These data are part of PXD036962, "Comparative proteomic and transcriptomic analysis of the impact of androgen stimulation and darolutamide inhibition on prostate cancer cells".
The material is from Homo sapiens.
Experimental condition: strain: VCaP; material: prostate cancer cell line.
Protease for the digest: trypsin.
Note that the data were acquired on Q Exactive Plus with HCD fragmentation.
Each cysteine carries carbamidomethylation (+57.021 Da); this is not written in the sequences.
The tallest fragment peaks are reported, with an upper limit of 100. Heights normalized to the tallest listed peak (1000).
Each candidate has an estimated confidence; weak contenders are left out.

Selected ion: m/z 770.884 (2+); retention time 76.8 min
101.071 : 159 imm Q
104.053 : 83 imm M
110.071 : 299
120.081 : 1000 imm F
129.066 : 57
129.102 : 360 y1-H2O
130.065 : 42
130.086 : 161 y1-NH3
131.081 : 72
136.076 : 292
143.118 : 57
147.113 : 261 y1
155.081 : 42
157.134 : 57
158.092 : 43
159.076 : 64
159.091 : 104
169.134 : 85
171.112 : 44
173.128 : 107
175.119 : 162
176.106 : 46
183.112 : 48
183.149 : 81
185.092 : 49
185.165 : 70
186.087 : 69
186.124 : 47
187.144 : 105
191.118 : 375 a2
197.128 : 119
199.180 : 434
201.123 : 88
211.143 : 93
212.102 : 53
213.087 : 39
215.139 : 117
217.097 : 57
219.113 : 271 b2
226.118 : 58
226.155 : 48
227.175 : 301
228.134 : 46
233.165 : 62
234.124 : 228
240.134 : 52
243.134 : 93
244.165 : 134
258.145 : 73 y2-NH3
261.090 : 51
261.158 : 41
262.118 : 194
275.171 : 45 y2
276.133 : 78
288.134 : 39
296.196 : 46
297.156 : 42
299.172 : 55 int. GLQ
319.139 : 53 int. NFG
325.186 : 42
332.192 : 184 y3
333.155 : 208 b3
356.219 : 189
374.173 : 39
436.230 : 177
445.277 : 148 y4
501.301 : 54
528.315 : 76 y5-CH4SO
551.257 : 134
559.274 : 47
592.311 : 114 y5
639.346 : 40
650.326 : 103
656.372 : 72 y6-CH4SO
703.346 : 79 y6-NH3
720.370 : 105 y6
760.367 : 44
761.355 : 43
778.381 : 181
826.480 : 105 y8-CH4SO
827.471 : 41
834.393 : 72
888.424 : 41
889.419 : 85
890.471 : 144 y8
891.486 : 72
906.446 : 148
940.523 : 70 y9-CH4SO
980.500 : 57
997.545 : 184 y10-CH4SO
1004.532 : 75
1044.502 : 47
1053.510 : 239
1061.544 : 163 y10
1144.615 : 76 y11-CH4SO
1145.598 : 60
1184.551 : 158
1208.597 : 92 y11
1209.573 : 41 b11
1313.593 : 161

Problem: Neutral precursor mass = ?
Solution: 1539.753 Da = 2 × (m/z − 1.00728).

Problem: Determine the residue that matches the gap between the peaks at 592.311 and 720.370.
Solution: The separation is 128.059, consistent with glutamine (Q) at residue mass 128.059.

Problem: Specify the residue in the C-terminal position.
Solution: That is lysine (K).

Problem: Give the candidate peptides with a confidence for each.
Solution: AFNFGNGLQM[Oxidation]LGQK (prob. 0.99)